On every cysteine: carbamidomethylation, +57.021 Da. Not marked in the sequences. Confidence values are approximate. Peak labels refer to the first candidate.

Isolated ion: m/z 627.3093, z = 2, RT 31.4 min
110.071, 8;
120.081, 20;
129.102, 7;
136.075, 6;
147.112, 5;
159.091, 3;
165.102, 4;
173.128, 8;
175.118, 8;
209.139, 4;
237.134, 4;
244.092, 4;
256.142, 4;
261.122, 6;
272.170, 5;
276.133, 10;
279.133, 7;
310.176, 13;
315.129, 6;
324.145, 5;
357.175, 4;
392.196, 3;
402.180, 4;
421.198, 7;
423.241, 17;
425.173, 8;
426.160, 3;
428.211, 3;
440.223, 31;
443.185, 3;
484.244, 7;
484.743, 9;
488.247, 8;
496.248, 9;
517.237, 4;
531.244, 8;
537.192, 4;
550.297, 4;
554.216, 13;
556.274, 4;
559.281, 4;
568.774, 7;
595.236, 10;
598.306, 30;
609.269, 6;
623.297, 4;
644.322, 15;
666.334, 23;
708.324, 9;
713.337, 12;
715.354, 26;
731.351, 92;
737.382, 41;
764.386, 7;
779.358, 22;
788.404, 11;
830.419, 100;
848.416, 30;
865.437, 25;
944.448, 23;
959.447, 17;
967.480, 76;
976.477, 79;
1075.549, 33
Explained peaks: 120.081 (immonium F), 129.102 (y1-H2O), 136.075 (immonium Y), 147.112 (y1), 261.122 (b2), 310.176 (y2), 315.129 (int(ANE)), 357.175 (int(NEL)), 428.211 (int(ANEL)), 443.185 (int(QANE)), 488.247 (y8-H2O++), 517.237 (b4), 666.334 (y5), 737.382 (y6), 848.416 (y7-NH3), 865.437 (y7), 944.448 (b8), 976.477 (y8-NH3)
Match: [+42.0106]-AFQQANELYK
Chance of being right: 99%
Alternative assignments: none close
Calculated monoisotopic mass: 1252.6088 Da; Error: -3.8 ppm; Matched intensity: 31%; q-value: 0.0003; Residues whose order the peaks leave open: A1-F2, N6-L8

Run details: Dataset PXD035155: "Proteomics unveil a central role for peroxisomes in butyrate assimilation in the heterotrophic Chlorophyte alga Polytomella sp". The specimen is from Polytomella sp. SAG 198.80. Recorded for this sample: strain: SAG 198.80; material: cells; medium: HBP medium with butyrate (1 gC/L); time: exponential growth phase. Peptides were generated by digestion with trypsin. For these measurements the instrument was Q Exactive HF.